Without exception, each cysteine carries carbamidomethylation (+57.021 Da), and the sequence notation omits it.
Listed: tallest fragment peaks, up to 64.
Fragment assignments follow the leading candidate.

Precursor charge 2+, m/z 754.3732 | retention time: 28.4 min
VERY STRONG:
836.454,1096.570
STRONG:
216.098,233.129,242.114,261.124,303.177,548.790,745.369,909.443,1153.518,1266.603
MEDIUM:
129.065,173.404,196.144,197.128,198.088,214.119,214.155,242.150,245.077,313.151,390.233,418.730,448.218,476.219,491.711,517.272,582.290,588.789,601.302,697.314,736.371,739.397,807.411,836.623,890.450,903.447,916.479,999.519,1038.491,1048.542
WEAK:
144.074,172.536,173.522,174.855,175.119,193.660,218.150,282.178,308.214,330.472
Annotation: 175.119 y(1) | 303.177 y(2) | 517.272 y(4) | 909.443 y(7) | 1038.491 y(8) | 1153.518 y(9) | 1266.603 y(10) | 242.150 b(2) | 214.155 a(2) | 745.369 parent-H2O 2+
Shortlist:
1) QIIDEYTQVDQR (very strong)
Molecular formula: C64H102N18O24
Calculated mass: 1506.7314 Da
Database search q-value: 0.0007
Protein match: Hyaluronan synthase (hyaD2, A0A0D8FWF3)
Position in protein: 205-216
Organism: Ferrimicrobium acidiphilum
Precursor neutral mass: 1506.732 Da
Order not shown by the fragments: Q1-I2, Y6-Q8, V9-D10

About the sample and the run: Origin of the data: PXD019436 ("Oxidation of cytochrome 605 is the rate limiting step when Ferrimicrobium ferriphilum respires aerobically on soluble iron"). Taxonomy: Ferrimicrobium acidiphilum DSM 19497. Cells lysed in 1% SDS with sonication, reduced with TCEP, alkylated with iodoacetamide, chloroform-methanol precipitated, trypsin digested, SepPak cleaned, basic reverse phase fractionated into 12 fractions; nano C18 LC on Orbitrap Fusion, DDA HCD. Recorded for this sample: strain: DSM 19497; material: cells. Proteolysis was carried out with trypsin. Acquisition: HCD on Orbitrap Fusion.